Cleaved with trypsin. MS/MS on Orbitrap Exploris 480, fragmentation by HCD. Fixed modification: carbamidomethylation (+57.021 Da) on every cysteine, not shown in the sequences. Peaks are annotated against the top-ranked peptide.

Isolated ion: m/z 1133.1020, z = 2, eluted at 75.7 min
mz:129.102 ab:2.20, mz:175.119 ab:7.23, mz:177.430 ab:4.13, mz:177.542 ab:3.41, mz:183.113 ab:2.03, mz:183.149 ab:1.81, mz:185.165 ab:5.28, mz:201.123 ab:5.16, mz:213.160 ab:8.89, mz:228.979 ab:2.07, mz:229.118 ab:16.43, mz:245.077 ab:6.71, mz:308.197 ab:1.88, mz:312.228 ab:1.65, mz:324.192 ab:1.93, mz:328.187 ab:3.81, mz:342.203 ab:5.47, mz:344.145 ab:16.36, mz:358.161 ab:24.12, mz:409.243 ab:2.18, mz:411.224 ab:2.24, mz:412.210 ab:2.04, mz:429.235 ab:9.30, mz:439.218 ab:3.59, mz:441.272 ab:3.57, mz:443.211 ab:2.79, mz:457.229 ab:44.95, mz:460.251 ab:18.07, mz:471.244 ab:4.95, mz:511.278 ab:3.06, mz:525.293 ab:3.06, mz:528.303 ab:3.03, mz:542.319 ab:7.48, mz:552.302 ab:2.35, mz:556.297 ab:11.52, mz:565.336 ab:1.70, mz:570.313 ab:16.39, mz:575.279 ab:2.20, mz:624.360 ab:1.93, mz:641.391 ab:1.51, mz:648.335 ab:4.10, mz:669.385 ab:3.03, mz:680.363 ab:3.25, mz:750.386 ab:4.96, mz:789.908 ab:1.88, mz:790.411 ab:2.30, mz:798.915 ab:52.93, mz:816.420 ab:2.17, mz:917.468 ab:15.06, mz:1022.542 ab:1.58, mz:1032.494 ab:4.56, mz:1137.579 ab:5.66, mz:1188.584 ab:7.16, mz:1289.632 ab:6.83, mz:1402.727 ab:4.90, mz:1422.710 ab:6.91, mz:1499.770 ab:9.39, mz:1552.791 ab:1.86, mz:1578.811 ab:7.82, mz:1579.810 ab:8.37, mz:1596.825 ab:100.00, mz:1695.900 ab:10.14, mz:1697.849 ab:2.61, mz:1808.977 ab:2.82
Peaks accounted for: 1596.825: y16; 798.915: y16^2+; 457.229: b4; 358.161: b3; 460.251: y4; 229.118: b2; 570.313: b5; 344.145: int DEV; 917.468: y9; 1695.900: y17; 1499.770: y15; 429.235: a4; 213.160: int VI; 1579.810: y16-H2O iso1; 1578.811: y16-H2O; 542.319: a5; 175.119: y1; 1188.584: y12; 1289.632: y13; 245.077: int DE; 342.203: int EVI; 185.165: int VI-CO; 201.123: a2; 750.386: y15^2+; 1402.727: y14; 1032.494: y10; 439.218: b4-H2O; 441.272: int EVIV; 669.385: b6; 1808.977: y18; 552.302: b5-H2O; 790.411: y16-H2O^2+ iso1; 575.279: y5; 409.243: int PPLT; 816.420: y8; 324.192: int EVI-H2O; 789.908: y16-H2O^2+; 308.197: int PPL; 565.336: int PPLTGV; 312.228: int VIV; 641.391: a6
Possible identities: {"LDEVIVPPLTGVDTGAIDLGDR": 0.99}
Formula: C99H165N25O35
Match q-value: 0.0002
Measured neutral mass: 2264.189 Da